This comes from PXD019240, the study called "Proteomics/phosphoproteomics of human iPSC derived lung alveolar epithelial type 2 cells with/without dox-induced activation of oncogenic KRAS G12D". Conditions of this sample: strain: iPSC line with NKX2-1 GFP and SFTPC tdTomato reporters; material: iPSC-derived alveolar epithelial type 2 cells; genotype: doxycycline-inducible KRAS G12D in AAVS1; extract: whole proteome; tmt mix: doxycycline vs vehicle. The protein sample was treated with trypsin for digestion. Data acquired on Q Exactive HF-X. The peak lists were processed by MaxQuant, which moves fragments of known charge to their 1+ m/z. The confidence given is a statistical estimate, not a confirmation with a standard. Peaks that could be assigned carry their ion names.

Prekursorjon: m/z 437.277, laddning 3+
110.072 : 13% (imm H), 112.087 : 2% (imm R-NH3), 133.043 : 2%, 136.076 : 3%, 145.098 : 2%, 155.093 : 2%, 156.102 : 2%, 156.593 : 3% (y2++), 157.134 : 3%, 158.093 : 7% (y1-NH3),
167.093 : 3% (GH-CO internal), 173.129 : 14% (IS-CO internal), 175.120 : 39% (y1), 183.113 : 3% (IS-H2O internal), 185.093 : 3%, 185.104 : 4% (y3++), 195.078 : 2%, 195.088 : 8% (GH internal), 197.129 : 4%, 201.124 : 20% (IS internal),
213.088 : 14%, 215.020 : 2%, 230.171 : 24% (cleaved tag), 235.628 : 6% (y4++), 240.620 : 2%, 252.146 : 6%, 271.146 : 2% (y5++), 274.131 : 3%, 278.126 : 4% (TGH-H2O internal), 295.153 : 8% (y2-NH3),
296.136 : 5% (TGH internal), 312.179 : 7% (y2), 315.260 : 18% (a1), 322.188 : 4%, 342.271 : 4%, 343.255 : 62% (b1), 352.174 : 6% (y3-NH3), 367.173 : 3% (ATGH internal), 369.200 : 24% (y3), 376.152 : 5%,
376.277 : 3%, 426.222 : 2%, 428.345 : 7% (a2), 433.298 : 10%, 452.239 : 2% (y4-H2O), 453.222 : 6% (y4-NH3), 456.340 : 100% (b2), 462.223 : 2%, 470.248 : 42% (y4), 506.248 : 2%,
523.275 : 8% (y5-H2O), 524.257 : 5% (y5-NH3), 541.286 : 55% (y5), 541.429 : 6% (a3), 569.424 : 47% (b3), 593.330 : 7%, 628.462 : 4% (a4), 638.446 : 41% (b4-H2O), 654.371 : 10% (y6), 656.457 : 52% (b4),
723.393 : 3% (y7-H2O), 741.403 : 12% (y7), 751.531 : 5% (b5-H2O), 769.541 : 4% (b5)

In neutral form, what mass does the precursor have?
1308.809 Da, which is the difference m/z − 1.00728 multiplied by 3.

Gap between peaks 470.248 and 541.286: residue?
The gap comes to 71.038. The residue that fits is alanine (A), residue mass 71.037.

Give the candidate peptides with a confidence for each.
1. (tmt)-ILISLATGHR: secure

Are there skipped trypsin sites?
None present.

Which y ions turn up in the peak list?
y1, y2, y3, y4, y5, y6 and y7.

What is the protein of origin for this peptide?
Annexin A6 (ANXA6, P08133), residues 500 to 509.

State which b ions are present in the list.
b1, b2, b3, b4 and b5.